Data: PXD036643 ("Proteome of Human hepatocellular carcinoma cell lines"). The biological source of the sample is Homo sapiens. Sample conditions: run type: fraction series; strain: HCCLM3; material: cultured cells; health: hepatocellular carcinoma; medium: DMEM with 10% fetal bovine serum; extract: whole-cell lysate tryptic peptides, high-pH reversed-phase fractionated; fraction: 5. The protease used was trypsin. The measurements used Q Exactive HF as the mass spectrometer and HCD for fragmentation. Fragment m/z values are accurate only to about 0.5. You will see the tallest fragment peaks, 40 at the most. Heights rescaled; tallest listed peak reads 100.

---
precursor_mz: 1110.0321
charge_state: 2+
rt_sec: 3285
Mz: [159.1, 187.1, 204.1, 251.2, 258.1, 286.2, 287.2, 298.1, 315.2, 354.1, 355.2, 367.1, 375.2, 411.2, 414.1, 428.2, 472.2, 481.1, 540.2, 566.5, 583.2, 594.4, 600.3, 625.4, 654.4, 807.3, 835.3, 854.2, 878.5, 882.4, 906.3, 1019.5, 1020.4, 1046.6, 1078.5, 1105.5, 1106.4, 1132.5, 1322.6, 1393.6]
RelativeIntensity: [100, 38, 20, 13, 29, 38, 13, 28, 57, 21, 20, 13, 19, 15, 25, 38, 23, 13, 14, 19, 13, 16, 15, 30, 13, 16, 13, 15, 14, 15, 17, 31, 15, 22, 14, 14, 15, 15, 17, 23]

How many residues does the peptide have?
19 residues in total.

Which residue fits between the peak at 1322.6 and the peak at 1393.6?
The difference is 71.0, which corresponds to alanine (A), residue mass 71.0.

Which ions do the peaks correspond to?
y3 375.2
y5 625.4
y9 1105.5
y11 1322.6
y12 1393.6
b2 187.1
b3 286.2
b4 472.2
b5 600.3
b5-NH3 583.2
a3 or y2-H2O 258.1

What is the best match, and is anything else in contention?
GEVWQLLAGC[Carbamidomethyl]HNNDHLVEK (99%)

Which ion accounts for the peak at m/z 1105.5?
m/z 1105.5: y9, the last 9 residues (HNNDHLVEK), charge 1+.

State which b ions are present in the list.
b2, b3, b4 and b5.

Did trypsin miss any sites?
No site was missed.